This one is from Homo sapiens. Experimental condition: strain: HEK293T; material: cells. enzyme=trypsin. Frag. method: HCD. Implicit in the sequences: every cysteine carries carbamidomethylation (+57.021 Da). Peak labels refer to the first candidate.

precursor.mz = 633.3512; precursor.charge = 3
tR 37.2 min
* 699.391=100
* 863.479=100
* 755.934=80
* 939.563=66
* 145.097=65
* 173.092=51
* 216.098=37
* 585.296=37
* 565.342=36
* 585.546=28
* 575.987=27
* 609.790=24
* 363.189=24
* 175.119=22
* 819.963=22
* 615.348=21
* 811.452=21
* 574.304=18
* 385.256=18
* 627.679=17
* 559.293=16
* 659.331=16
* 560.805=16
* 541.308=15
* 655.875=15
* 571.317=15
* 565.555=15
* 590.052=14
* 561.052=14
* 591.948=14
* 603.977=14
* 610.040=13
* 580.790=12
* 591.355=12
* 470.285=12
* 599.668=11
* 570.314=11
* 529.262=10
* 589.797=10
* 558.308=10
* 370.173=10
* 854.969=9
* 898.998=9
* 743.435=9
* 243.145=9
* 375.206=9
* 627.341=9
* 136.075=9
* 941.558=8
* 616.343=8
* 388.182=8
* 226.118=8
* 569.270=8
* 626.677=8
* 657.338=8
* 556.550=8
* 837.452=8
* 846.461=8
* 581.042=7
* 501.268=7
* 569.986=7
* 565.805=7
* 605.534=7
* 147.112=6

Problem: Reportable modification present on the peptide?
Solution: None.

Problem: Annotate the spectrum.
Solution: a2 (145.097), b2 (173.092), y1 (175.119), int SQ (216.098), int NK (243.145), b4-H2O (370.173), y3 (385.256), b4 (388.182), y8^2+ (470.285), b5 (501.268), y15^3+ (575.987), y10^2+ (591.355), y16^3+ (599.668), y5 (615.348), prec-H2O^3+ (627.341), prec-NH3^3+ (627.679), y11^2+ (655.875), y12^2+ (699.391), y6 (743.435), y13^2+ (755.934), y14-NH3^2+ (811.452), y14^2+ (819.963), y15-NH3^2+ (854.969), y15^2+ (863.479), y16^2+ (898.998), y8 (939.563)

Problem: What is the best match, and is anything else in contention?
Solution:
1. TASQLSENKPVKTEPLR - secure, 99%